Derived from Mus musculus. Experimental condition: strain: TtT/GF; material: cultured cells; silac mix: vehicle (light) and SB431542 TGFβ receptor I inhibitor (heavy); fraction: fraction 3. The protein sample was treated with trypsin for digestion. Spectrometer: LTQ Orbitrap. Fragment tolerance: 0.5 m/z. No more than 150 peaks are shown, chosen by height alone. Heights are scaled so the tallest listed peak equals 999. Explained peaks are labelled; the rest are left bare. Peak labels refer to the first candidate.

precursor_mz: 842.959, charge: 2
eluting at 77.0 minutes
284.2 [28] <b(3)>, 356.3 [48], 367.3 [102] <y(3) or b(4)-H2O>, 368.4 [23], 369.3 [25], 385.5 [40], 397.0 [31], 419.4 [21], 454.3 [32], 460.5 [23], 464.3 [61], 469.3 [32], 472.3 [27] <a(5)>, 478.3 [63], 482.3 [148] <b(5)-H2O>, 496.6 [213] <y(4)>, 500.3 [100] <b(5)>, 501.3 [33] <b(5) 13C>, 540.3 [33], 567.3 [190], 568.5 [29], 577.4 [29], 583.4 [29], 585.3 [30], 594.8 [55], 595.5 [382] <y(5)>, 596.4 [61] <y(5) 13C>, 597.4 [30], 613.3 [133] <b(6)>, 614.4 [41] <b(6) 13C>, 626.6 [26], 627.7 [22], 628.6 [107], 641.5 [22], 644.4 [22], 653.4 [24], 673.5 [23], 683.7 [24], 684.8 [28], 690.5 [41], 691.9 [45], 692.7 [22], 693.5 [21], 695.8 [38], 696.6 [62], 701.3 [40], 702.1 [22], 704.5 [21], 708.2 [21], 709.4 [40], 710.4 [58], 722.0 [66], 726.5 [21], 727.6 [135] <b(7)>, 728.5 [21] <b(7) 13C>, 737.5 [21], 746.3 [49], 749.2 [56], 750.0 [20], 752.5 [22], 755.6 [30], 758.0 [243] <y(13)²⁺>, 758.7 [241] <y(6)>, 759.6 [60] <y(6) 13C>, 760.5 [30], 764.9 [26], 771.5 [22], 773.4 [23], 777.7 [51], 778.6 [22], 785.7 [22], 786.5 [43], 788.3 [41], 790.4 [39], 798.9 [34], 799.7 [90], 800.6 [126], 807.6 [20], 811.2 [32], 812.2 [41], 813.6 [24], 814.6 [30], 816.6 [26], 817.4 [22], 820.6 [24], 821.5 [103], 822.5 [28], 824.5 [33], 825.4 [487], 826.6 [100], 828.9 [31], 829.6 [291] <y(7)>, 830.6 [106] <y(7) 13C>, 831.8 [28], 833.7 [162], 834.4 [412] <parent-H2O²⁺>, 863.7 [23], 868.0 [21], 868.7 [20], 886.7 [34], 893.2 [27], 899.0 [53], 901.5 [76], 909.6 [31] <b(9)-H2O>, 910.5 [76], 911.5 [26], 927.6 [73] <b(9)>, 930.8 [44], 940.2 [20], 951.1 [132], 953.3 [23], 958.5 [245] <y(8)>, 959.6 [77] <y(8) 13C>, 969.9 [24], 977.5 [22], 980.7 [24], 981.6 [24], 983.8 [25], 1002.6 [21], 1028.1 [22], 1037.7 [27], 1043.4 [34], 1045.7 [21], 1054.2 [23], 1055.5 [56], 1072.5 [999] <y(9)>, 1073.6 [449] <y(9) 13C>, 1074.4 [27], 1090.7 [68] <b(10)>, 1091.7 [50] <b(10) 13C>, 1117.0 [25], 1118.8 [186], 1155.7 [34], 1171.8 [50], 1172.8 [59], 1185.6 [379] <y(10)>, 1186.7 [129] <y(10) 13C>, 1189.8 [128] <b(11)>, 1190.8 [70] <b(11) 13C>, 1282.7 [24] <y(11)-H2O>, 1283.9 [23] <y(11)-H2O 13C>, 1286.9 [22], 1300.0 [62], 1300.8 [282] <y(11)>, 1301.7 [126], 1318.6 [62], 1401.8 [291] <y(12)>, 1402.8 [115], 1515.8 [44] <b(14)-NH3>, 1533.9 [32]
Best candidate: LGLTDINEAYVETLK(+6) (0.99)
Chemical formula: C69[13C]6H123N17O26
Theoretical neutral mass: 1683.9026 Da
Cleavages seen: 10 of 14
Precursor neutral mass: 1683.903 Da